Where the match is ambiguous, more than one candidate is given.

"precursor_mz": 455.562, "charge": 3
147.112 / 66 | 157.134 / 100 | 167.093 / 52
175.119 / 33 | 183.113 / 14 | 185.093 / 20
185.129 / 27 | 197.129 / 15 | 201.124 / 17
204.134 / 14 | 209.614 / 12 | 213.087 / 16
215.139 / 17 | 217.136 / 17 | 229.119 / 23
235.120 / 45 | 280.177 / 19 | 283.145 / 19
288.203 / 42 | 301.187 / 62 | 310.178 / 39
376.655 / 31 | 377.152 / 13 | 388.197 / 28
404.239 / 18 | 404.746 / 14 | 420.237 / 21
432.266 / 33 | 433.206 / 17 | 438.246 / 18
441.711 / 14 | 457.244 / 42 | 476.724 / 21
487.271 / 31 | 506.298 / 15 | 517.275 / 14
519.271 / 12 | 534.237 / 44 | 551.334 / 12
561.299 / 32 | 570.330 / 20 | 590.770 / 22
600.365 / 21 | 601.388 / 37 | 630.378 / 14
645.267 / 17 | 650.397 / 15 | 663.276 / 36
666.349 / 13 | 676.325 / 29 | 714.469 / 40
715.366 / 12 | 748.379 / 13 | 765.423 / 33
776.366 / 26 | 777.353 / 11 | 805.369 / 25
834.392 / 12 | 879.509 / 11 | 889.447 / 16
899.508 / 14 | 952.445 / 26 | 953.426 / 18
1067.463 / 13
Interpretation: ALLDFEDKNGDK (confident, 99%)
Modifications: none; Calculated monoisotopic mass: 1363.6620 Da; Share of listed intensity explained: 26%; Precursor neutral mass: 1363.664 Da; Stretches of unproven order: A1-L2, N9-D11
Annotated peaks: 157.134 a2, 147.112 y1, 534.237 y9 2+, 561.299 y5, 676.325 y6, 185.129 b2, 952.445 y8, 805.369 y7, 590.770 y10 2+, 476.724 y8 2+, 433.206 y4, 1067.463 y9

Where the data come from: This one is from Mus musculus. Protease: trypsin. Fragmentation: HCD; instrument: Orbitrap Exploris 480.